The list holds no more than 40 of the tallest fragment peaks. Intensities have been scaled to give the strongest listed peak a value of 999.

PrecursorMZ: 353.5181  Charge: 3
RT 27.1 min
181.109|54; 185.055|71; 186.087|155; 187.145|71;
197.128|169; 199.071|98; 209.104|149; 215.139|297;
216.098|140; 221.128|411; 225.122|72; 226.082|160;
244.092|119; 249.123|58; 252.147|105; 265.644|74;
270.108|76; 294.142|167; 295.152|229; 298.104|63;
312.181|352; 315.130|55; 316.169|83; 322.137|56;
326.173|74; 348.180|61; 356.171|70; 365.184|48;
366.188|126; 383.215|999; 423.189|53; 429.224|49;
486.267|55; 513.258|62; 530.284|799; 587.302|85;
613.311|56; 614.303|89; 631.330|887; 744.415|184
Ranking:
* ANELTFAHR 99%
Modifications: none | Chemical formula: C46H71N15O14 | Matched intensity: 84% | Cleavages seen: 6 of 8 | Protein's organism: Leishmania mexicana | Observed mass: 1057.532 Da | Stretches of unproven order: A1-N2, H8-R9
Peak labels: 383.215: y3+; 631.330: y5+; 530.284: y4+; 221.128: internal TF-CO; 312.181: y2+; 215.139: internal LT; 295.152: y2-NH3+; 744.415: y6+; 197.128: internal LT-H2O; 226.082: internal NE-H2O; 186.087: b2+; 209.104: internal AH; 216.098: internal NE-CO; 366.188: y3-NH3+; 244.092: internal NE; 614.303: y5-NH3+; 316.169: y5++; 265.644: y4++; 187.145: internal LT-CO; 356.171: internal FAH; 298.104: b3-NH3+; 513.258: y4-NH3+; 249.123: internal TF; 315.130: b3+; 181.109: internal AH-CO

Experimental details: The sample is from Leishmania mexicana MHOM/GT/2001/U1103. Sample details: strain: MHOM/GT/2001/U1103 Cas9 T7; material: flagellar skeletons (axonemes) of promastigotes; genotype: parental (Cas9 T7); extract: detergent- and salt-insoluble flagellar skeleton fraction. The protease here was trypsin. Instrument: Q Exactive; fragmentation: HCD.